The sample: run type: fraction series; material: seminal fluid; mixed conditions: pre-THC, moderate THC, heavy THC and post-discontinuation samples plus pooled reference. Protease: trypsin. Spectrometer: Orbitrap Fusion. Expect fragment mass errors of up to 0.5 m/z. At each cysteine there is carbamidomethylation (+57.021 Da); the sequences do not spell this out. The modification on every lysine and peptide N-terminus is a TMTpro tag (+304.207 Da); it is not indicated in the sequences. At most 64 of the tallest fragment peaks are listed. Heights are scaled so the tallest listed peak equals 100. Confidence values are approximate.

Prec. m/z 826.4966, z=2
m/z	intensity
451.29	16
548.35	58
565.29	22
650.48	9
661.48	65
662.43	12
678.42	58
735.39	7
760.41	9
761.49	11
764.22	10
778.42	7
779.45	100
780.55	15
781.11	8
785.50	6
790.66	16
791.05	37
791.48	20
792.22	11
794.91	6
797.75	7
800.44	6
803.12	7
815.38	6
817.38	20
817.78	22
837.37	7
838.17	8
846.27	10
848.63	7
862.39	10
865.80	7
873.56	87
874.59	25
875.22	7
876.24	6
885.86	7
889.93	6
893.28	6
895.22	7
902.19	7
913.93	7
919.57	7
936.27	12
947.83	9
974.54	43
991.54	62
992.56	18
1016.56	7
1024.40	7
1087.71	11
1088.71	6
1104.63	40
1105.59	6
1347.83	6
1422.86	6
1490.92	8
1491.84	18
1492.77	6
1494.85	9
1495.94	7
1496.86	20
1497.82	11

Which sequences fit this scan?
* PYLTPDLPK: 99%

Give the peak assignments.
y1 = 451.29 | y2 = 548.35 | y3 = 661.48 | y5 = 873.56 | y6 = 974.54 | y7 = 1087.71 | b2 = 565.29 | b3 = 678.42 | b4 = 779.45 | b6 = 991.54 | b7 = 1104.63 | b4-H2O = 761.49 | a3 = 650.48 | precursor-H2O++ = 817.78 | y3 13C = 662.43 | b4 13C = 780.55 | y5 13C = 874.59 | b6 13C = 992.56 | y7 13C = 1088.71 | b7 13C = 1105.59

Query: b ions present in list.
b2, b3, b4, b6 and b7.